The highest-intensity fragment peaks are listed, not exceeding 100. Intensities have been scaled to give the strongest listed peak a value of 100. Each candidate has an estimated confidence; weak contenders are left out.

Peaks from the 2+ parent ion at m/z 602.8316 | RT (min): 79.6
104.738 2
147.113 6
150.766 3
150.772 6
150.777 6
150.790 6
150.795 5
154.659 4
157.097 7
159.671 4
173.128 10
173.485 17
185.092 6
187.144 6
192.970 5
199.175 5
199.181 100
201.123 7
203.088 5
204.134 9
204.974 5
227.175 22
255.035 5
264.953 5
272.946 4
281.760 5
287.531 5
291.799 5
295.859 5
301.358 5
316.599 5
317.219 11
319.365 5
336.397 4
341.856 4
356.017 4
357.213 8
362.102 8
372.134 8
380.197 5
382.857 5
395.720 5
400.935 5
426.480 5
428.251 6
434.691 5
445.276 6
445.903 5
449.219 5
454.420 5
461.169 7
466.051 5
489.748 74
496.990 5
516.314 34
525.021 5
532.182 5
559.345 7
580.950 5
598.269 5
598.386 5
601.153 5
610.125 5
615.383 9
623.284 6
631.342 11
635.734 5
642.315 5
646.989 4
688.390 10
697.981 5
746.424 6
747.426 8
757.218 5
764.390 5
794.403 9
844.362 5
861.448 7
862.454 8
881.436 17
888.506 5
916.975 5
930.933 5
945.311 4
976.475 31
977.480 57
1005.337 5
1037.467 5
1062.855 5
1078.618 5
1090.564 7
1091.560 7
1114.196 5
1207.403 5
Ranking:
  LIPSYDLEVR	almost certain
Molecular formula: C55H89N13O17
Theoretical neutral mass: 1203.6499 Da
Bonds covered: 5 of 9
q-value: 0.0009
Neutral mass: 1203.649 Da
Interpreted peaks: 516.314: y4, 631.342: y5, 794.403: y6, 881.436: y7, 489.748: y8^2, 227.175: b2, 199.181: a2

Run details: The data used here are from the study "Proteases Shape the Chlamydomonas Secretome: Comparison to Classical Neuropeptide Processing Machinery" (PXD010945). Taxon: Chlamydomonas reinhardtii. Sample conditions: material: soluble secretome of mating gametes; extract: SDS-PAGE gel slice, tryptic digest. The proteins underwent trypsin digestion. Data were collected on Orbitrap Fusion.